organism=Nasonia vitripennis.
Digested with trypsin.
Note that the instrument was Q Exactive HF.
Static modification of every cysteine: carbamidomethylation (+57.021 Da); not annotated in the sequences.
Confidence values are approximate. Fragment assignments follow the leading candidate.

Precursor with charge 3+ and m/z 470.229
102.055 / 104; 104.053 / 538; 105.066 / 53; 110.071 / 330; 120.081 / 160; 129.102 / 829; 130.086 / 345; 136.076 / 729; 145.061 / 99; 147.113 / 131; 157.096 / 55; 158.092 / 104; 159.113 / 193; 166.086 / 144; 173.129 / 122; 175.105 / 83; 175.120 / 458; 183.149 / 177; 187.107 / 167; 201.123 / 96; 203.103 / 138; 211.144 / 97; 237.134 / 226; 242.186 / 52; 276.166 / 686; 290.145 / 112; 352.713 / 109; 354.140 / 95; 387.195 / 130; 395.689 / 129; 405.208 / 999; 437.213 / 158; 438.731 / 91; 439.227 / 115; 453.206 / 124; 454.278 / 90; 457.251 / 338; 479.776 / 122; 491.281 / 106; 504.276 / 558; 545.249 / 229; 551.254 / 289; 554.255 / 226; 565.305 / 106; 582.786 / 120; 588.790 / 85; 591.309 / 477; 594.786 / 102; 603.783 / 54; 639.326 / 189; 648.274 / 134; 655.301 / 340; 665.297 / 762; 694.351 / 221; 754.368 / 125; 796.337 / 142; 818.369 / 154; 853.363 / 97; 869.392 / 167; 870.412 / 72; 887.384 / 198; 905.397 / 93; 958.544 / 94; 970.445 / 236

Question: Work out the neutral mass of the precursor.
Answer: 1407.665 Da, found by subtracting 1.00728 from the m/z and multiplying the difference by 3.

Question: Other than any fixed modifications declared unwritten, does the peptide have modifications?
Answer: None.

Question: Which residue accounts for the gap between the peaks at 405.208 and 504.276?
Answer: Taking the difference yields 99.068, in agreement with valine (V), residue mass 99.068.

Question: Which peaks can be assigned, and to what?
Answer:
- y1 +R, 175.120
- y2 +T, 276.166
- y3 +E, 405.208
- y4 +V, 504.276
- y5 +S, 591.309
- y6 +Y, 754.368
- y7 +D, 869.392
- y8 +T, 970.445
- y9 2+ +H, 554.255
- y10 2+ +V, 603.783
- b2 +TT, 203.103
- b4 +VH, 439.227
- b6 +TD, 655.301
- b7 +Y, 818.369
- b8 +S, 905.397
- b8 2+, 453.206
- y1-NH3, 158.092
- y3-H2O, 387.195
- y9-H2O 2+, 545.249
- y10-H2O 2+, 594.786
- b8-H2O, 887.384
- a2, 175.105
- int SV-CO, 159.113
- int TV-CO, 173.129
- int SV, 187.107
- int TV, 201.123
- int VH, 237.134
- int HTD, 354.140
- E immonium, 102.055
- H immonium, 110.071
- Y immonium, 136.076

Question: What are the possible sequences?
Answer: TTVHTDYSVETR
Conf.: 0.99
Other possibilities: none
Probably co-isolated: SGMNNFDR (2+, m/z 470.70): b2 145.061, y2 290.145, y3 437.213, y4 551.254, y5 665.297, y6 796.337, y7 853.363